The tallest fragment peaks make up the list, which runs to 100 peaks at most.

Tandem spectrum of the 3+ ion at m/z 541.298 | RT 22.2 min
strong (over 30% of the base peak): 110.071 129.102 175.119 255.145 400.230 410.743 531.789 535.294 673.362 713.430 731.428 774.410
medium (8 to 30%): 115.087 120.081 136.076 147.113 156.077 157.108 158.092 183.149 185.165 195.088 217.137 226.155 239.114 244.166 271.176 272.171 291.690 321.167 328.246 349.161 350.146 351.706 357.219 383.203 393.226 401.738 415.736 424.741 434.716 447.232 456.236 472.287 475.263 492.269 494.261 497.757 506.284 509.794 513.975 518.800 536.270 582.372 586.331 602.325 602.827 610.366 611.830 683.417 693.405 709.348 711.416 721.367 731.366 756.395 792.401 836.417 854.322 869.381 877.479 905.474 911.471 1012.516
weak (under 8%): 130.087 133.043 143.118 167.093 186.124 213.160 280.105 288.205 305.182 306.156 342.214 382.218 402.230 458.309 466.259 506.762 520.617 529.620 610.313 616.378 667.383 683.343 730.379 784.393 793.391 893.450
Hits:
- RKDPLTHTSNSLPR | confident, 99%
Mods: none
Formula: C68H116N24O22
Bond coverage: 9 of 13
Organism: Homo sapiens
Identified fragments:
m/z 175.119: y1
m/z 272.171: y2
m/z 472.287: y4
m/z 586.331: y5
m/z 673.362: y6
m/z 774.410: y7
m/z 911.471: y8
m/z 456.236: y8^2
m/z 1012.516: y9
m/z 506.762: y9^2
m/z 611.830: y11^2
m/z 400.230: b3
m/z 610.366: b5
m/z 711.416: b6
m/z 424.741: b7^2
m/z 475.263: b8^2
m/z 157.108: y1-H2O
m/z 158.092: y1-NH3
m/z 255.145: y2-NH3
m/z 756.395: y7-H2O
m/z 893.450: y8-H2O
m/z 447.232: y8-H2O^2
m/z 497.757: y9-H2O^2
m/z 602.827: y11-H2O^2
m/z 382.218: b3-H2O
m/z 383.203: b3-NH3
m/z 693.405: b6-H2O
m/z 415.736: b7-H2O^2
m/z 466.259: b8-H2O^2
m/z 610.313: b11-H2O^2
m/z 582.372: a5
m/z 683.417: a6
m/z 535.294: parent-H2O^3
m/z 239.114: internal-TH
m/z 110.071: immonium H

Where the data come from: The biological material was derived from Homo sapiens. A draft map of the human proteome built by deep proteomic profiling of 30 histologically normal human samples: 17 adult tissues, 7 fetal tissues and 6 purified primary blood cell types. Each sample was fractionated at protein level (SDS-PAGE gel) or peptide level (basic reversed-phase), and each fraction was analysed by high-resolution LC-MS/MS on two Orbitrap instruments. Sample conditions: clinical group: histologically normal; time: adult; material: B cells; extract: basic reversed-phase peptide fractionation; method: basic reversed-phase fractionation, LTQ Orbitrap Elite; fraction: 02. Proteolysis was carried out with trypsin. The peptide ions were fragmented by HCD.